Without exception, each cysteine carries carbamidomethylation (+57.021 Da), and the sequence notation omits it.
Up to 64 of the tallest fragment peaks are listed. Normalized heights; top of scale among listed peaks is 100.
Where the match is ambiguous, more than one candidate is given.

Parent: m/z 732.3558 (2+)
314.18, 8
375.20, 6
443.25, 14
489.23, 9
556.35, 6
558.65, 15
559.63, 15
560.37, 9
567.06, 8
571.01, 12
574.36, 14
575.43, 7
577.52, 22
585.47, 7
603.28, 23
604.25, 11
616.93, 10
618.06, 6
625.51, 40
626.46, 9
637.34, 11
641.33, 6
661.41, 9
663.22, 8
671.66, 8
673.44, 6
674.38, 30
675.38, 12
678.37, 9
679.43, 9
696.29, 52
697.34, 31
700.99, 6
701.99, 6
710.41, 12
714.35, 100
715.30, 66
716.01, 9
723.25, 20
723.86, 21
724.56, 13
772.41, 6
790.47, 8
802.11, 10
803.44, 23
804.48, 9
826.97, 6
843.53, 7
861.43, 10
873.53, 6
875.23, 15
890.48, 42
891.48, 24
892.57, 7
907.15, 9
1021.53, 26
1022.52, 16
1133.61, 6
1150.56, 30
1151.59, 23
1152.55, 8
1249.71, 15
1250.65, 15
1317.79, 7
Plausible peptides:
1. TLVEMSEANNDLK [0.99]
Mods: none | Theoretical neutral mass: 1462.6974 Da | Explained intensity: 48% | Protein match: Uncharacterized protein (CHLRE_06g270750v5, A0A2K3DND3) | Protein positions: 317-329 | Taxon: Chlamydomonas reinhardtii | Order not shown by the fragments: T1-L2, D11-L12
Interpreted peaks: {"375.20": "y3", "489.23": "y4", "603.28": "y5", "674.38": "y6", "803.44": "y7", "890.48": "y8", "1021.53": "y9", "1150.56": "y10", "1249.71": "y11", "625.51": "y11(2+)", "314.18": "b3", "443.25": "b4", "574.36": "b5", "661.41": "b6", "790.47": "b7", "861.43": "b8", "1317.79": "b12", "585.47": "y5-H2O", "873.53": "y8-NH3", "1133.61": "y10-NH3", "556.35": "b5-H2O", "772.41": "b7-H2O", "843.53": "b8-H2O", "723.25": "precursor-H2O(2+)", "575.43": "b5 isotope", "604.25": "y5 isotope", "675.38": "y6 isotope", "804.48": "y7 isotope", "891.48": "y8 isotope", "1022.52": "y9 isotope", "1151.59": "y10 isotope", "1250.65": "y11 isotope"}

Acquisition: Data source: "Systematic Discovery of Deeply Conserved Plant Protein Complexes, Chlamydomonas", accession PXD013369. The biological source of the sample is Chlamydomonas reinhardtii. Recorded for this sample: run type: fraction series; strain: UTEX 2337 (cell wall-less); material: whole cells; extract: nuclear extract (CelLytic PN kit); method: size exclusion fractionation (BioSep-SEC-s4000), Orbitrap Fusion; fraction: 27. Proteolysis was carried out with trypsin. MS2 resolution: low (0.5 m/z tolerance).